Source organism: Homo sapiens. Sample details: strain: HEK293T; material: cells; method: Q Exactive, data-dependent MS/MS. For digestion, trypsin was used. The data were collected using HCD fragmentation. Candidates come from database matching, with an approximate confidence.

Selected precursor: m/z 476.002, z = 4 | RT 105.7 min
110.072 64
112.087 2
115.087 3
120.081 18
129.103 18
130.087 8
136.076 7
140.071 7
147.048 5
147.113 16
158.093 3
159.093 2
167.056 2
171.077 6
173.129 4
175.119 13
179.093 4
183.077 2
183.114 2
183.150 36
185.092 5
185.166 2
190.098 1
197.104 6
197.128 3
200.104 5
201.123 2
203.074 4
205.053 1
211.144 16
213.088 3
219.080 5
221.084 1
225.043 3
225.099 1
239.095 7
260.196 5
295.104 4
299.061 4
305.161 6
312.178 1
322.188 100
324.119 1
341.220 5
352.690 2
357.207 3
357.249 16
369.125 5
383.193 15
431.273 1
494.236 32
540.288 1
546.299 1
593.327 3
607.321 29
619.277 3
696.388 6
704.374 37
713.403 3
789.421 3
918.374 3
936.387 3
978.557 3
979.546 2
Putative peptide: RRLTADM[Oxidation]ISHPLGDFR (fairly high, 90%)
PTMs: oxidation on M7 | Molecular formula: C81H133N27O24S | Species: Homo sapiens | Precursor neutral mass: 1899.979 Da | Order not shown by the fragments: R1-D6, M7-H10, G13-D14
Labelled peaks: 175.119: y1 +R, 322.188: y2 +F, 494.236: y4 +GD, 607.321: y5 +L, 704.374: y6 +P, 352.690: y6^2, 713.403: b6, 357.207: b6^2, 158.093: y1-NH3, 305.161: y2-NH3, 173.129: IS-CO internal, 183.114: IS-H2O internal, 183.150: PL-CO internal, 197.104: SH-CO internal, 201.123: IS internal, 211.144: PL internal, 225.099: SH internal, 383.193: PLGD internal, 110.072: H immonium, 112.087: R-NH3 immonium, 120.081: F immonium